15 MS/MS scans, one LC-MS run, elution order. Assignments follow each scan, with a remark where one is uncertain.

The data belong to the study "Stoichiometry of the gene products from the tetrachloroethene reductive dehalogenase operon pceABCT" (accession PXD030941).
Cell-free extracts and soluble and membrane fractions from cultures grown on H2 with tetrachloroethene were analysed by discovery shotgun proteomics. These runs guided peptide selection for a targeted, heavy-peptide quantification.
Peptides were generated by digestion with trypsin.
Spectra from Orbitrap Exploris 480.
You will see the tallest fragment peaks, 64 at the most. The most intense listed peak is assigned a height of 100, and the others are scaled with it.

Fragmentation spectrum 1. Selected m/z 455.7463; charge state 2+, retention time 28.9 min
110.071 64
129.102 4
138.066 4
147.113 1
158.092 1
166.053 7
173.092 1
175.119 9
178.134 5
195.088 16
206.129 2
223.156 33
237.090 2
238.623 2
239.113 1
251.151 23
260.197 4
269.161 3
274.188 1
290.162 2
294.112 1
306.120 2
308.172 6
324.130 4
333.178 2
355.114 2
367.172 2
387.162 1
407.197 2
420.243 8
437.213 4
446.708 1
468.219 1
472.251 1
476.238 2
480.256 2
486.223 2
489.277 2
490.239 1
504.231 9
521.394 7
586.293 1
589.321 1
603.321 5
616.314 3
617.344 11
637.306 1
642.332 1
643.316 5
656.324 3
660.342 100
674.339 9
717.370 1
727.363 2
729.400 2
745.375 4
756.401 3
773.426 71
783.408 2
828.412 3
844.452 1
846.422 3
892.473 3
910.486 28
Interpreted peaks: 175.12 -> y1, 274.19 -> y2, 489.28 -> y4, 603.32 -> y5, 660.34 -> y6, 773.43 -> y7, 251.15 -> b2, 308.17 -> b3, 637.31 -> b6, 158.09 -> y1-NH3, 472.25 -> y4-NH3, 586.29 -> y5-NH3, 642.33 -> y6-H2O, 643.32 -> y6-NH3, 756.40 -> y7-NH3, 290.16 -> b3-H2O, 223.16 -> a2, 910.49 -> p, 387.16 -> int. GNNT, 110.07 -> imm. H
Potential peptides:
  HLGNNTVR (0.99)
Modified residues: none
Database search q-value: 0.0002
Termini: one end was not made by the enzyme
Residues whose order the peaks leave open: N5-T6

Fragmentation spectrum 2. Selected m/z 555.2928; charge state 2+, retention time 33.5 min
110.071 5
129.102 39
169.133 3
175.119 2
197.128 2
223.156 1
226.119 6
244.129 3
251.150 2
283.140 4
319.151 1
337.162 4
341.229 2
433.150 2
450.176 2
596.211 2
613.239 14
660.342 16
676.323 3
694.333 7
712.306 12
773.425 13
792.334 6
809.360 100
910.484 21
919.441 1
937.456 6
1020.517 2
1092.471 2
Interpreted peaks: 175.12 -> y1, 660.34 -> y6, 773.43 -> y7, 910.48 -> y8, 337.16 -> b3, 319.15 -> b3-H2O, 110.07 -> imm. H
Potential peptides:
  AQHLGNNTVR (0.85)
Modified residues: none
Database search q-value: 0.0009
Termini: one end was not made by the enzyme
Residues whose order the peaks leave open: A1-Q2, G5-V9

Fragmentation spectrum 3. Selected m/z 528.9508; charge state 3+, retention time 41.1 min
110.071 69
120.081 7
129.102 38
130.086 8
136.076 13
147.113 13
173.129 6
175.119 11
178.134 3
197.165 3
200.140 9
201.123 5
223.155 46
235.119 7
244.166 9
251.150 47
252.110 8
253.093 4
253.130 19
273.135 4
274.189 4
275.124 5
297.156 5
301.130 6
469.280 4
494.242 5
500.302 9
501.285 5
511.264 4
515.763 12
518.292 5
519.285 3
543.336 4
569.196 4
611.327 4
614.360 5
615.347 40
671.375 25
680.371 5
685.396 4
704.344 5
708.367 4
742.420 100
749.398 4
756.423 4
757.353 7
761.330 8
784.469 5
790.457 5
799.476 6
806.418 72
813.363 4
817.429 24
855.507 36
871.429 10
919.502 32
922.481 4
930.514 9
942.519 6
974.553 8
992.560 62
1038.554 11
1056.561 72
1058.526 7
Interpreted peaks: 147.11 -> y1, 518.29 -> y5, 615.35 -> y6, 942.52 -> y9, 871.43 -> b7, 129.10 -> y1-H2O, 130.09 -> y1-NH3, 110.07 -> imm. H, 136.08 -> imm. Y
Potential peptides:
  VYHDKVEVPASNVK (0.80)

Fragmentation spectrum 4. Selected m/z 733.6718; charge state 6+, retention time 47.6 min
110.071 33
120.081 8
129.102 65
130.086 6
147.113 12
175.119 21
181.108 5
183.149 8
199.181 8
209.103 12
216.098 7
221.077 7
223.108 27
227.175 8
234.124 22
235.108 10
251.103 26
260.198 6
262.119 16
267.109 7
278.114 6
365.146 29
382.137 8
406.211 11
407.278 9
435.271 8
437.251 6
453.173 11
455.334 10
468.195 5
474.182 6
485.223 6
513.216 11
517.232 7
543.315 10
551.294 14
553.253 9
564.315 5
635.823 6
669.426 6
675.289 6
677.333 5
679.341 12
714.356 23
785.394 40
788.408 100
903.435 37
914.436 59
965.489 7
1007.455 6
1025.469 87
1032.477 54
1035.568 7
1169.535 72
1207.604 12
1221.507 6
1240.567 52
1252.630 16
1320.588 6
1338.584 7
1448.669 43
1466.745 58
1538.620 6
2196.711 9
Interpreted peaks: 175.12 -> y1, 788.41 -> y7, 903.44 -> y8, 1032.48 -> y9, 1169.54 -> y10, 1240.57 -> y11, 677.33 -> y12(2+), 1466.75 -> y13, 382.14 -> int. HED, 435.27 -> int. LLAH, 453.17 -> int. AHED, 110.07 -> imm. H, 120.08 -> imm. F
Potential peptides:
  IKAGDYDIC[Carbamidomethyl]FYGWIGDNGDPDNFMYLLAHEDPTMNVAR selected as M+3 (0.50)
  IKAGDYDIC[Carbamidomethyl]FYGWIGDN[Deamidated]GDPDNFMYLLAHEDPTMNVAR selected as M+2 (0.10)
A deamidated peptide is hard to tell from a heavier isotope of the unmodified one.

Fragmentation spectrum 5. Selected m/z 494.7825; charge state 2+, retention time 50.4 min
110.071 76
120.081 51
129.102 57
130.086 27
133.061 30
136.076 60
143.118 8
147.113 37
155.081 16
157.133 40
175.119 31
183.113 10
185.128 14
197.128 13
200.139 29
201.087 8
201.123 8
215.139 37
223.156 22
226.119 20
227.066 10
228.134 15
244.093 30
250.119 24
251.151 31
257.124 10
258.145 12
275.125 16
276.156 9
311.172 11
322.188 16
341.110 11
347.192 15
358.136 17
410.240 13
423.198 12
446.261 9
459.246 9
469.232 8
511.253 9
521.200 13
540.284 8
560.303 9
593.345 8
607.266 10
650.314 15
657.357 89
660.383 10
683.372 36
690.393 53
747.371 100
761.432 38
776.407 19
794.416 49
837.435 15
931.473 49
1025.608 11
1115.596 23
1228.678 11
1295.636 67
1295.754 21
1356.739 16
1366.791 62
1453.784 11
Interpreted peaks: 175.12 -> y1, 593.35 -> y5, 690.39 -> y6, 761.43 -> y7, 228.13 -> b2, 200.14 -> a2, 136.08 -> imm. Y
Potential peptides:
  NIAPGVVYR (0.75)

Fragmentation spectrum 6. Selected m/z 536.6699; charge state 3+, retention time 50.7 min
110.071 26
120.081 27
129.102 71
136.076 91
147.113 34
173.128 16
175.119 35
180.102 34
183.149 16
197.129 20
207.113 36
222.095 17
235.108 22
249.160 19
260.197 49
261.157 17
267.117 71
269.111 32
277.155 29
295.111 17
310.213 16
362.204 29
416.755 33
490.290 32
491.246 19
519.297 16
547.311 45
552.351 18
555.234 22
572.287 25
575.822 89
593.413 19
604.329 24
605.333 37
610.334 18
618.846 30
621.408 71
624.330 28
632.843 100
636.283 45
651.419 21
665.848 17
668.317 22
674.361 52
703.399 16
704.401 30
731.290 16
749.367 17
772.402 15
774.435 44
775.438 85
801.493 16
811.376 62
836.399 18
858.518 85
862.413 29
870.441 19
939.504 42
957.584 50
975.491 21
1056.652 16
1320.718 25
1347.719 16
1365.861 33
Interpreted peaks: 147.11 -> y1, 801.49 -> y8, 858.52 -> y9, 957.58 -> y10, 1056.65 -> y11, 1365.86 -> y14, 552.35 -> b5, 651.42 -> b6, 129.10 -> y1-H2O
Potential peptides:
  NKPVLVVGGGTVALRK (0.90)
Modified residues: none
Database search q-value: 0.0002
Termini: one end was not made by the enzyme
Residues whose order the peaks leave open: N1-K2, P3-L5, G9-R15

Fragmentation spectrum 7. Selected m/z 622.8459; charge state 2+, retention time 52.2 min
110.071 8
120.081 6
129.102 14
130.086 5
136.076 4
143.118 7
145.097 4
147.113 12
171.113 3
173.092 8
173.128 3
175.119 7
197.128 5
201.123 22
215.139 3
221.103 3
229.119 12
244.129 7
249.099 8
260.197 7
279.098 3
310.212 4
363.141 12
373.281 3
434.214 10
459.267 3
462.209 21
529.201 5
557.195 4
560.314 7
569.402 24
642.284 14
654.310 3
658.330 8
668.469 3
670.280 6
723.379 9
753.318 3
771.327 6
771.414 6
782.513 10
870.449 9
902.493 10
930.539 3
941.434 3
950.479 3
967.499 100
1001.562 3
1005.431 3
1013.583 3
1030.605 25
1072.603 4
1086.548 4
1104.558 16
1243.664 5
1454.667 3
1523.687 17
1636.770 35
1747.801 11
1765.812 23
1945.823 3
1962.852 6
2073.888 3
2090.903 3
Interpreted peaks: 147.11 -> y1, 902.49 -> y9, 1001.56 -> y10, 1072.60 -> y11, 173.09 -> b2, 244.13 -> b3, 129.10 -> y1-H2O, 130.09 -> y1-NH3, 145.10 -> a2
Potential peptides:
  TAAVSNAVVDAVK (0.75)

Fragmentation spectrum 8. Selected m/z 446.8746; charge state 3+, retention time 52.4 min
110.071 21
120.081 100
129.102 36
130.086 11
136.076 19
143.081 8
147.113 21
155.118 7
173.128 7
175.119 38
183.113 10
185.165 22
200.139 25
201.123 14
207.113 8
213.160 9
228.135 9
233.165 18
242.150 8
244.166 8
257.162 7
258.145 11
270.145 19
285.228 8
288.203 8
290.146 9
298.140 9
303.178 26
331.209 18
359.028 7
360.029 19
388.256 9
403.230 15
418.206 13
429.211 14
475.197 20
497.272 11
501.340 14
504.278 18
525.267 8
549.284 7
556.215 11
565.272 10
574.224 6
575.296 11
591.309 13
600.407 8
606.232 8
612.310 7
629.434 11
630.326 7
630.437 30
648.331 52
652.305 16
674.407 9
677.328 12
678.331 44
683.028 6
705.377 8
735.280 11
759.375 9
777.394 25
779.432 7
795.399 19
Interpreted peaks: 175.12 -> y1, 303.18 -> y2, 418.21 -> y3, 565.27 -> y4, 652.31 -> y5, 574.22 -> b5, 556.22 -> b5-H2O, 110.07 -> imm. H, 120.08 -> imm. F
Potential peptides:
  DFHSSISFDQR (0.95)
Modified residues: none
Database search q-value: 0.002
Termini: one end was not made by the enzyme
Residues whose order the peaks leave open: D1-S5

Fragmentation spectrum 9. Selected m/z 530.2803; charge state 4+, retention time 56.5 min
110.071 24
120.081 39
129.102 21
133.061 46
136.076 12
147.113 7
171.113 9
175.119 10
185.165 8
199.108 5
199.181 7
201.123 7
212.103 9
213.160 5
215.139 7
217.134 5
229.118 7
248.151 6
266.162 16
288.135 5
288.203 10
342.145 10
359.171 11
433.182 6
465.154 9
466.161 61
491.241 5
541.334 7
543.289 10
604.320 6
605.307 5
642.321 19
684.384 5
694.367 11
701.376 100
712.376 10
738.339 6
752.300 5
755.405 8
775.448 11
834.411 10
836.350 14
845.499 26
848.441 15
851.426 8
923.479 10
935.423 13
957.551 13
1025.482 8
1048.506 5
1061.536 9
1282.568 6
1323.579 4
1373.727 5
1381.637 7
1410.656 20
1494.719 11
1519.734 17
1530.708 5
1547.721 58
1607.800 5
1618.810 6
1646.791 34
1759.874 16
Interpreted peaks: 133.06 -> y1, 266.16 -> b2, 712.38 -> b6, 923.48 -> b8, 1410.66 -> b13, 1547.72 -> b14, 1646.79 -> b15, 1759.87 -> b16, 229.12 -> y2-NH3, 248.15 -> b2-H2O, 694.37 -> b6-H2O, 1530.71 -> b14-NH3, 684.38 -> a6, 1519.73 -> a14, 110.07 -> imm. H, 120.08 -> imm. F
Potential peptides:
  HKPTFTPNVDTGDHVIIIN (0.90)
Modified residues: none
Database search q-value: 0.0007
Termini: one end was not made by the enzyme
Residues whose order the peaks leave open: H1-K2, P3-T6, P7-N8, V9-D13

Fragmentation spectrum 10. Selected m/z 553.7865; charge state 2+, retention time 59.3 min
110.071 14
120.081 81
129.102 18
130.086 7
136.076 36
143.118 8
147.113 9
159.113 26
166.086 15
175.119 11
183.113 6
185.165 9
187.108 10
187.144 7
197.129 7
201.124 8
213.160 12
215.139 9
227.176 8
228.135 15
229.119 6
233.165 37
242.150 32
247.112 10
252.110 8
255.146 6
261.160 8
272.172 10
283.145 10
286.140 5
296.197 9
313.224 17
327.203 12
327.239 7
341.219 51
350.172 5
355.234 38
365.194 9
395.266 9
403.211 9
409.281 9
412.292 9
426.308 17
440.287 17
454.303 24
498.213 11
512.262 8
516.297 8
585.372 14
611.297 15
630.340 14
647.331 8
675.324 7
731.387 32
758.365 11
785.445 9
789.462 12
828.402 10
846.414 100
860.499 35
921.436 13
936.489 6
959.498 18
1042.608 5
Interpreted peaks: 175.12 -> y1, 272.17 -> y2, 403.21 -> y3, 516.30 -> y4, 630.34 -> y5, 731.39 -> y6, 846.41 -> y7, 959.50 -> y8, 261.16 -> b2, 255.15 -> y2-NH3, 828.40 -> y7-H2O, 233.17 -> a2, 120.08 -> imm. F
Potential peptides:
  FLN[Deamidated]TNIMPR (0.99)
Modified residues: deamidation on N3
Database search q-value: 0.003
Residues whose order the peaks leave open: none

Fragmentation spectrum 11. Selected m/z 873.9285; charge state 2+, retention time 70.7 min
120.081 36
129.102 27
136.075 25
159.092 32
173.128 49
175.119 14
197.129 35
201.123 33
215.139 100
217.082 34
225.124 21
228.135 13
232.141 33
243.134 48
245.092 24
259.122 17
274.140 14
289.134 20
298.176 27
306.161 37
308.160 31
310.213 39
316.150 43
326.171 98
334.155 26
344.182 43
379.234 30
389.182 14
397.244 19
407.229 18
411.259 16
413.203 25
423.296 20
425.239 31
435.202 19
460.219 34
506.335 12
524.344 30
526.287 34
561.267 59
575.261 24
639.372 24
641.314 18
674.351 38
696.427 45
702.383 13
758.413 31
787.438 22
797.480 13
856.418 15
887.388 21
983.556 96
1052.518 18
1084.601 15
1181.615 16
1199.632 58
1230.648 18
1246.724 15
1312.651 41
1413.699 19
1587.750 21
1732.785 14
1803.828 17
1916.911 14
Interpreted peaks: 561.27 -> y4, 887.39 -> y7, 1312.65 -> y11, 1413.70 -> y12, 334.16 -> b2, 435.20 -> b3, 243.13 -> y2-H2O, 306.16 -> a2, 298.18 -> int. PSL, 120.08 -> imm. F, 159.09 -> imm. W
Potential peptides:
  WFTPSLKPDNWNLE (0.60)

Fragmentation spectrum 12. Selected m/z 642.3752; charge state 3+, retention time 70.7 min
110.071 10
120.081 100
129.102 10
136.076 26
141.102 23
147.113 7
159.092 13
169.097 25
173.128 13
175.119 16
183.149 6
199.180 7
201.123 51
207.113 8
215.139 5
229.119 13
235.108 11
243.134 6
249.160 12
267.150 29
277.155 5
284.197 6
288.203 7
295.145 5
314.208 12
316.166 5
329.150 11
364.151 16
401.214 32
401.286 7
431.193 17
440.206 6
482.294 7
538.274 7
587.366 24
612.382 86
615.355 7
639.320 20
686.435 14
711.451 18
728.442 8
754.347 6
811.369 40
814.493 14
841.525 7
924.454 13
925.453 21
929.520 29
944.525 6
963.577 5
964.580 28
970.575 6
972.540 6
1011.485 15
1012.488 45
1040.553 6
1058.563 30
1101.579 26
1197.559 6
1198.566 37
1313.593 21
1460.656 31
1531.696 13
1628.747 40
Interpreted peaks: 175.12 -> y1, 612.38 -> y5, 711.45 -> y6, 201.12 -> b2, 972.54 -> b10, 1101.58 -> b11, 173.13 -> a2
Potential peptides:
  LSGDKVTTLGELVPLLNR (0.80)

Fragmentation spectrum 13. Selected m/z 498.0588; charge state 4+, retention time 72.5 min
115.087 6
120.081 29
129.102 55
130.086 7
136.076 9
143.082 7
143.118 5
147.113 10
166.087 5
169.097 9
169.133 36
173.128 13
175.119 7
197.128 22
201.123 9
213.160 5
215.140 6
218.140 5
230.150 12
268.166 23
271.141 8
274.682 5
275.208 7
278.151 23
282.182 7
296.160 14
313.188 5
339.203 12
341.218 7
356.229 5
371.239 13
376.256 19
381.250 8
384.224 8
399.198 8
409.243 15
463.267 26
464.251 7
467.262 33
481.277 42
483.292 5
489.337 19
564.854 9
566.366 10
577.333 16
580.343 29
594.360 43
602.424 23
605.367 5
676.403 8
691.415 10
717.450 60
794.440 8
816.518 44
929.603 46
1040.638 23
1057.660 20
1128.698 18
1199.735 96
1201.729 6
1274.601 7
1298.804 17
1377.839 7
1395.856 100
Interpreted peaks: 147.11 -> y1, 275.21 -> y2, 376.26 -> y3, 489.34 -> y4, 602.42 -> y5, 717.45 -> y6, 816.52 -> y7, 929.60 -> y8, 1057.66 -> y9, 1128.70 -> y10, 564.85 -> y10(2+), 1199.74 -> y11, 1298.80 -> y12, 1395.86 -> y13, 481.28 -> b5, 594.36 -> b6, 691.42 -> b7, 129.10 -> y1-H2O, 130.09 -> y1-NH3, 1040.64 -> y9-NH3, 1377.84 -> y13-H2O, 169.10 -> b2-NH3, 463.27 -> b5-H2O, 464.25 -> b5-NH3, 577.33 -> b6-NH3, 566.37 -> a6, 115.09 -> int. AA-CO, 143.08 -> int. AA, 169.13 -> int. PV-CO, 197.13 -> int. PV, 213.16 -> int. LV, 215.14 -> int. TL, 230.15 -> int. TK, 268.17 -> int. PVA, 271.14 -> int. AAQ, 278.15 -> int. PPT-H2O, 296.16 -> int. PPT, 313.19 -> int. AQL, 339.20 -> int. PVAA, 341.22 -> int. QLV, 381.25 -> int. LPVA, 384.22 -> int. AAQL, 409.24 -> int. PPTL, 467.26 -> int. PVAAQ, 580.34 -> int. PVAAQL, 605.37 -> int. PPTLPV
Potential peptides:
  GKPPTLPVAAQLVDLLTKK (0.99)
Modified residues: none
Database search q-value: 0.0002
Termini: one end was not made by the enzyme
Residues whose order the peaks leave open: G1-T5

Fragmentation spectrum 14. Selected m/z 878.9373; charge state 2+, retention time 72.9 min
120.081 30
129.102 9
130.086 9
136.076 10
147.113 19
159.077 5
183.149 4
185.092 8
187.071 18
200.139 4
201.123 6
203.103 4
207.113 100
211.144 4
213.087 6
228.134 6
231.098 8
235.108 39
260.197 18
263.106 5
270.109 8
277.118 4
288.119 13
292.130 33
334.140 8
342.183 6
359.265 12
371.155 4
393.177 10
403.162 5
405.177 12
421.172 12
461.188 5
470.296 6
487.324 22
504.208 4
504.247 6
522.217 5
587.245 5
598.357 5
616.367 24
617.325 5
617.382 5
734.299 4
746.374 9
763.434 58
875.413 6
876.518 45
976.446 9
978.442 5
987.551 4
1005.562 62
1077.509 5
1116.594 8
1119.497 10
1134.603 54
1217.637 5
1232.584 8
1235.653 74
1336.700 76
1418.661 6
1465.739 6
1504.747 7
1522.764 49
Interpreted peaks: 147.11 -> y1, 260.20 -> y2, 359.27 -> y3, 487.32 -> y4, 616.37 -> y5, 763.43 -> y6, 876.52 -> y7, 1005.56 -> y8, 1134.60 -> y9, 1235.65 -> y10, 1336.70 -> y11, 1465.74 -> y12, 1522.76 -> y13, 235.11 -> b2, 292.13 -> b3, 421.17 -> b4, 522.22 -> b5, 129.10 -> y1-H2O, 130.09 -> y1-NH3, 470.30 -> y4-NH3, 598.36 -> y5-H2O, 987.55 -> y8-H2O, 1116.59 -> y9-H2O, 1217.64 -> y10-H2O, 1504.75 -> y13-H2O, 403.16 -> b4-H2O, 504.21 -> b5-H2O, 734.30 -> b7-H2O, 207.11 -> a2, 393.18 -> a4, 159.08 -> int. GE-CO, 185.09 -> int. TT-H2O, 187.07 -> int. GE, 200.14 -> int. QV-CO, 203.10 -> int. TT, 213.09 -> int. ET-H2O, 228.13 -> int. QV, 231.10 -> int. ET, 270.11 -> int. GET-H2O, 277.12 -> int. FE, 288.12 -> int. GET, 334.14 -> int. FGE, 405.18 -> int. FEQ, 461.19 -> int. ETTE, 504.25 -> int. FEQV, 120.08 -> imm. F
Potential peptides:
  SFGETTEELFEQVIK (0.99)
Modified residues: none
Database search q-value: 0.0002
Termini: one end was not made by the enzyme
Residues whose order the peaks leave open: S1-F2

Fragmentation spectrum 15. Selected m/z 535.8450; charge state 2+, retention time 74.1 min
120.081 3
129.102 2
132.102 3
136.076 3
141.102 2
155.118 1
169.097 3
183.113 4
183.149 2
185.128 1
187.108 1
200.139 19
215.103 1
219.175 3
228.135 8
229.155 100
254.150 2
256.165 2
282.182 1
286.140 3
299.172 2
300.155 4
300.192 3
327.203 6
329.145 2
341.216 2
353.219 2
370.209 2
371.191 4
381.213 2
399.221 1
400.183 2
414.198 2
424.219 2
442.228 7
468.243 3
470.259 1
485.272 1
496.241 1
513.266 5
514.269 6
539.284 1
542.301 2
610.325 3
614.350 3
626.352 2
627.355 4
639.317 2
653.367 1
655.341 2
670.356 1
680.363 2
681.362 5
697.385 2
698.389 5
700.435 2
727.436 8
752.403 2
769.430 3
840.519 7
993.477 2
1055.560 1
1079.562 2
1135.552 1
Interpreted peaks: 132.10 -> y1, 614.35 -> b6, 727.44 -> b7, 840.52 -> b8, 299.17 -> b6-NH3(2+)
Potential peptides:
  KVSLADLIVL (0.65)